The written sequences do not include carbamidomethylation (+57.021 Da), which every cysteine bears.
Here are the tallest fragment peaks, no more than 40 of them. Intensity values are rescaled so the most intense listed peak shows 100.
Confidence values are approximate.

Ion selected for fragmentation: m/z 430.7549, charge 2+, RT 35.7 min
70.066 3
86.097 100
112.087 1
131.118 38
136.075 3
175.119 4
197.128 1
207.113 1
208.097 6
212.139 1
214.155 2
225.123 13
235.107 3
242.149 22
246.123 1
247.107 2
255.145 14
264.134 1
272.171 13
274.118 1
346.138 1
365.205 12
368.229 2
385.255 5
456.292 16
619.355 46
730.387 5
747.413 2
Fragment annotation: 175.119 (y1 +R); 272.171 (y2 +P); 385.255 (y3 +L); 456.292 (y4 +A); 619.355 (y5 +Y); 747.413 (y6 +Q); 242.149 (b2 +LQ); 255.145 (y2-NH3); 368.229 (y3-NH3); 730.387 (y6-NH3); 225.123 (b2-NH3); 214.155 (a2); 207.113 (int(YA-CO)); 235.107 (int(YA)); 70.066 (imm(P)); 86.097 (imm(L/I)); 112.087 (imm(R-NH3)); 136.075 (imm(Y))
Leading candidate: LQYALPR
Match confidence: 99%
PTMs: none
Chemical formula: C40H65N11O10
Calculated mass: 859.4916 Da
Error: +4.2 ppm
Explained intensity: 80%
Bond coverage: 6 of 6
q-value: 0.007
Precursor neutral mass: 859.495 Da
Stretches of unproven order: none

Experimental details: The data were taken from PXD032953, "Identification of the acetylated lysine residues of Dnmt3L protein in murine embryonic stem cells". The sample under study is from Mus musculus. The sample: strain: embryonic stem cells; material: FLAG immunoprecipitate, gel band near 50 kDa; extract: anti-FLAG immunoprecipitation, in-gel trypsin/LysC digest. Digestion: trypsin. Data acquired on Q Exactive.